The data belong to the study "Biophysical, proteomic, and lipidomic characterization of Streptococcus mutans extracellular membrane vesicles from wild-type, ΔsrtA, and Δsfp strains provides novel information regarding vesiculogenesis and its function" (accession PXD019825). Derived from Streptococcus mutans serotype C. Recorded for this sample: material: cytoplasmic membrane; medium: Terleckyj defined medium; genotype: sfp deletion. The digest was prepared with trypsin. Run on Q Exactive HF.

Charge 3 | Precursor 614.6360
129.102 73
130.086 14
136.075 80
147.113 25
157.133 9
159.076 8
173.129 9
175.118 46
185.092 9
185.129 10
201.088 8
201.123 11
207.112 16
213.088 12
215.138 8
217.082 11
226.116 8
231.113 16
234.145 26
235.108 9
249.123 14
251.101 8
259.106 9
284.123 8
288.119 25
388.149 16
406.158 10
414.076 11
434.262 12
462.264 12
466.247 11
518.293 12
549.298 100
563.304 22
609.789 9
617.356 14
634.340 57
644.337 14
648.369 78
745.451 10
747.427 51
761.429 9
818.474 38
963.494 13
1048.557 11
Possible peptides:
* EFEIGTTTSEIAESISK | 0.99
Formula: C79H128N18O32; Monoisotopic mass: 1840.8942 Da; Mass error: -4.4 ppm; Share of listed intensity explained: 37%; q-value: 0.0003; From protein: Threonine--tRNA ligase (thrS, Q8DT12); Protein's organism: Streptococcus mutans; Neutral mass: 1840.886 Da
Identified fragments:
y1+	147.113
y2+	234.145
y4+	434.262
y5+	563.304
y6+	634.340
y7+	747.427
y9+	963.494
b3+	406.158
y1-H2O+	129.102
y1-NH3+	130.086
b2-H2O+	259.106
b3-H2O+	388.149
a2+	249.123
int(AES)	288.119